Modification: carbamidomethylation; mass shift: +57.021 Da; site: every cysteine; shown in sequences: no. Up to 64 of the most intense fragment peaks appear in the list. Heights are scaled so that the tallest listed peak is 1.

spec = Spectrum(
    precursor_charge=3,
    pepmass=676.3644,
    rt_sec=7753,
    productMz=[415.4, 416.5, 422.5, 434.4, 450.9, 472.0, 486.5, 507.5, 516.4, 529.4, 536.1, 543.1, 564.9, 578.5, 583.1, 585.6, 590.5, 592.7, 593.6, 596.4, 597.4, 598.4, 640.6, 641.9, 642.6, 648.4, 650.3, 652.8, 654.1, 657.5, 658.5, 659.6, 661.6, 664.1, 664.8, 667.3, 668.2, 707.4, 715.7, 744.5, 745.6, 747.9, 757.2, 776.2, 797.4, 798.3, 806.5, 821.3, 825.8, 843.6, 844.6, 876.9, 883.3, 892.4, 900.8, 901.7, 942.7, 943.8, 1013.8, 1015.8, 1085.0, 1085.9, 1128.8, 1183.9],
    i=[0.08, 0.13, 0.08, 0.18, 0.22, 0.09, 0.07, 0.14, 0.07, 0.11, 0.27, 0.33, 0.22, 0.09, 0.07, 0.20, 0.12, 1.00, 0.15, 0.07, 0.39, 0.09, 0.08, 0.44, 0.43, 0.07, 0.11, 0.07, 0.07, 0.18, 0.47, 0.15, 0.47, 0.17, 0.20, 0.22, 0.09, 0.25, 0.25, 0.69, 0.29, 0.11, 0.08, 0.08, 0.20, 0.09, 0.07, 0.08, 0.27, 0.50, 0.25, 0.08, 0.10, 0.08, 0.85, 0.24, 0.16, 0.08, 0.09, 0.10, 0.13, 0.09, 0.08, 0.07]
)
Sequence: IISSDR[Deamidated]DLLAVVFYGTEK
Estimated confidence: fair, 80%
Next best: nothing close
Neutral mass: 2026.071 Da
Ions assigned: 434.4 [y4]; 597.4 [y5]; 744.5 [y6]; 843.6 [y7]; 422.5 [y7^2+]; 942.7 [y8]; 472.0 [y8^2+]; 1013.8 [y9]; 507.5 [y9^2+]; 900.8 [y16^2+]; 516.4 [b5]; 642.6 [b12^2+]; 876.9 [b16^2+]; 598.4 [y5 isotope]; 745.6 [y6 isotope]; 844.6 [y7 isotope]; 943.8 [y8 isotope]

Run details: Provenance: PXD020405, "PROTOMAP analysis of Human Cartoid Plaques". The sample was obtained from Homo sapiens. Sample conditions: material: carotid atherosclerotic plaque tissue; clinical group: carotid atherosclerosis; method: SDS-PAGE in-gel tryptic digest, label-free LC-MS/MS; fraction: gel band 8. Enzymatic digestion was performed using trypsin. Peptide fragmentation: CID. Fragment tolerance: 0.5 m/z.